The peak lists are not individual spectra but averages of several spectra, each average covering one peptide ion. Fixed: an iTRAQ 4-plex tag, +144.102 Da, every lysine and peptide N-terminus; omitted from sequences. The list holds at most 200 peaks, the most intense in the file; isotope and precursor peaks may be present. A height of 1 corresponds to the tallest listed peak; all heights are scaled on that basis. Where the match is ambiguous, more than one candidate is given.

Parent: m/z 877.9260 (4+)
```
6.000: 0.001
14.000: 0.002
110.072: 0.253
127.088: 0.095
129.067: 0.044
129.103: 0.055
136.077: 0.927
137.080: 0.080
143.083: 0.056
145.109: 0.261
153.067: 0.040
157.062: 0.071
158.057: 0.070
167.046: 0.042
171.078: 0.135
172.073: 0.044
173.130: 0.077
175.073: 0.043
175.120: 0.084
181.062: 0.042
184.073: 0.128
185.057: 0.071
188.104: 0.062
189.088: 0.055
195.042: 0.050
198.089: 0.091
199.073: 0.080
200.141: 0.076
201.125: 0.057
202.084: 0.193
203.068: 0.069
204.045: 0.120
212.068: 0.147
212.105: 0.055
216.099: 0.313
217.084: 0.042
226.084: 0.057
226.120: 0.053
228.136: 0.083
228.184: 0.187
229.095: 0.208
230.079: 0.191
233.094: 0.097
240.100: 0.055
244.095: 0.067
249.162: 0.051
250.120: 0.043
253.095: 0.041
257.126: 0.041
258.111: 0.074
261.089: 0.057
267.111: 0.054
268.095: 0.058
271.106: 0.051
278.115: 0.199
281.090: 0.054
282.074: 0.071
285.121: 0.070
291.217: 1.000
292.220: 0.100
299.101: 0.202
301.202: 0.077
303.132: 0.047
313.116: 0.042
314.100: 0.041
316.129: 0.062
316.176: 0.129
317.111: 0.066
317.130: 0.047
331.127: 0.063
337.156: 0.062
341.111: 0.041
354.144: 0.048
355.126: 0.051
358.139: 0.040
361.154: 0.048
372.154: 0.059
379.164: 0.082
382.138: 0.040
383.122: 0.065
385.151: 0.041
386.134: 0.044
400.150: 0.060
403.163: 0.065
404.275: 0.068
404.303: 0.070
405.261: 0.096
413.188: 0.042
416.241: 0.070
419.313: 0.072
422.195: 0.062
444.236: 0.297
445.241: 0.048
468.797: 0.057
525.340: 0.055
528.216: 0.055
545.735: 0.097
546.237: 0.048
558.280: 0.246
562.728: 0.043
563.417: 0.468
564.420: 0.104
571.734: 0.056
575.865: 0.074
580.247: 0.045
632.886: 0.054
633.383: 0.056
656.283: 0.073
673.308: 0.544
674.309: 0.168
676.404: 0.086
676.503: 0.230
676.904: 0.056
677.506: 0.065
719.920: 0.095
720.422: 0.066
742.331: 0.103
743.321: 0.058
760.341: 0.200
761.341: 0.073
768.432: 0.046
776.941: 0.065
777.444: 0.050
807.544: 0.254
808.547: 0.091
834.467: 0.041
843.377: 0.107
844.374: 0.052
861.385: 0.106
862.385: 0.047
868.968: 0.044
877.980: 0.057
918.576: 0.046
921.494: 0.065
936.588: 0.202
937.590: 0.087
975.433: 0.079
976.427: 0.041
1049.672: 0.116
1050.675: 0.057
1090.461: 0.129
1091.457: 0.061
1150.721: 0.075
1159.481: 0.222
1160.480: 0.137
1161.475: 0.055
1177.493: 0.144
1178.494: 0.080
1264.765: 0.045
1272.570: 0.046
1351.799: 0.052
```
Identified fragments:
291.217 y1
563.417 y2
676.503 y3
807.544 y4
404.275 y4^2+
936.588 y5
468.797 y5^2+
1049.672 y6
525.340 y6^2+
1150.721 y7
575.865 y7^2+
1264.765 y8
632.886 y8^2+
1351.799 y9
676.404 y9^2+
719.920 y10^2+
776.941 y11^2+
316.176 b2
444.236 b3
558.280 b4
673.308 b5
760.341 b6
861.385 b7
975.433 b8
1090.461 b9
1177.493 b10
918.576 y5-H2O
768.432 y11-NH3^2+
868.968 y13-NH3^2+
656.283 b5-NH3
742.331 b6-H2O
743.321 b6-NH3
843.377 b7-H2O
1159.481 b10-H2O
1272.570 b11-H2O
416.241 a3
157.062 internal-SS-H2O
171.078 internal-ST-H2O
173.130 internal-SI-CO
175.073 internal-SS
184.073 internal-SN-H2O
185.057 internal-DS-H2O
188.104 internal-TN-CO
189.088 internal-ST
198.089 internal-TN-H2O
201.125 internal-SI
202.084 internal-SN
203.068 internal-DS
216.099 internal-TN
229.095 internal-NN
230.079 internal-ND
233.094 internal-EM-CO
250.120 internal-YN-CO
261.089 internal-EM
278.115 internal-YN
285.121 internal-STN-H2O
299.101 internal-NDS-H2O
303.132 internal-STN
313.116 internal-TND-H2O
316.129 internal-SNN
317.111 internal-NDS
331.127 internal-TND
358.139 internal-QND
361.154 internal-YNT-H2O
379.164 internal-YNT
403.163 internal-SSNN
136.077 Y immonium
145.109 cleaved tag
137.080 Y immonium isotope
292.220 y1 isotope
445.241 b3 isotope
564.420 y2 isotope
633.383 y8^2+ isotope
674.309 b5 isotope
676.904 y9^2+ isotope
677.506 y3 isotope
720.422 y10^2+ isotope
761.341 b6 isotope
777.444 y11^2+ isotope
808.547 y4 isotope
844.374 b7-H2O isotope
862.385 b7 isotope
937.590 y5 isotope
976.427 b8 isotope
1050.675 y6 isotope
1091.457 b9 isotope
1160.480 b10-H2O isotope
1161.475 b10-H2O 2nd isotope
1178.494 b10 isotope
Possible sequences: {"GNQNDSTNDSIYNTSSNNSSNTLEMLKK": "99%"}
Order taken from the database: G1-N2, I11-N17

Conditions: Organism of origin: Plasmodium falciparum. Fragmentation was carried out by HCD.